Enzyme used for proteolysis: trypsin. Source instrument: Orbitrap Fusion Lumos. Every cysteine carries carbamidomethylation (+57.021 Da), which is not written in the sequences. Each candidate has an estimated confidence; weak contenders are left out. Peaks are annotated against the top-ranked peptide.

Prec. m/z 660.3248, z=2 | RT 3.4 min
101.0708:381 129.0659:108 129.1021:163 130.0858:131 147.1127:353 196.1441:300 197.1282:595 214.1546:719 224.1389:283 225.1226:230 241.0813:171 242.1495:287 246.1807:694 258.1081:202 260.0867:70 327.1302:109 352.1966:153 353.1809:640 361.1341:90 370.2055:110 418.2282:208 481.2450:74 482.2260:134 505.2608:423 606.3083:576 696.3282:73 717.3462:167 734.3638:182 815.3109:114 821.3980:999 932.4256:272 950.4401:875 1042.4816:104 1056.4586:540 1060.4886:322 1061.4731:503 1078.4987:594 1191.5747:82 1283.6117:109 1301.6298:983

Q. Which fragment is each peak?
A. 147.1127 y1; 246.1807 y2; 418.2282 y4; 505.2608 y5; 606.3083 y6; 734.3638 y7; 821.3980 y8; 950.4401 y9; 1078.4987 y10; 1191.5747 y11; 242.1495 b2; 370.2055 b3; 129.1021 y1-18; 130.0858 y1-17; 717.3462 y7-17; 932.4256 y9-18; 1060.4886 y10-18; 1061.4731 y10-17; 224.1389 b2-18; 225.1226 b2-17; 352.1966 b3-18; 353.1809 b3-17; 482.2260 b4-17; 696.3282 b6-18; 1056.4586 b10-18; 101.0708 a1; 214.1546 a2; 258.1081 internal QE; 260.0867 internal SGD; 361.1341 internal TSGD

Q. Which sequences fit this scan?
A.
  QLQESQTSGDVK | 0.99

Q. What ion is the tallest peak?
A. The peak at m/z 821.3980 is assigned to y8, which represents the last 8 residues (SQTSGDVK), charge 1+.

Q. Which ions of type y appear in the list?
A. y1, y2, y4, y5, y6, y7, y8, y9, y10 and y11.

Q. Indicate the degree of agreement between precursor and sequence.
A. We calculate m/z 660.3255, so the error is -1.1 ppm.

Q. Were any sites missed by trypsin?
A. There are none.